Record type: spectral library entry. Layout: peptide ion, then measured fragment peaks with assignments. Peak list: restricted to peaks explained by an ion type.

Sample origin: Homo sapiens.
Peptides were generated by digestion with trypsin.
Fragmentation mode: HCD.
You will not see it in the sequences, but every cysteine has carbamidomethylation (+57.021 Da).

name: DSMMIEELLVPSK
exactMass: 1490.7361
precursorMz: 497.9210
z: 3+
mz: [331.199,430.267,104.054,334.108,102.056,147.113,129.103,543.355,316.096,234.145,465.149,175.072,215.140,217.137,243.135,313.187,185.092,197.129,130.087,259.094,656.435,245.131,241.082,216.135,169.134,263.089,578.228,231.099,785.483]
relInt: [1000,275,246,233,219,206,187,160,157,152,146,124,106,103,100,92,79,51,47,44,41,40,39,39,38,33,32,31,31]
annotation: ["y3","y4","M immonium","b3","E immonium","y1","y1-H2O","y5","b3-H2O","y2","b4","a2","IE-CO internal","MI-CO internal","IE internal","y3-H2O","PS internal","VP internal","y1-NH3","EE internal","y6","MI internal","EE-H2O internal","y2-H2O","VP-CO internal","MM internal","b5","EE-CO internal","y7"]
How sure: almost certain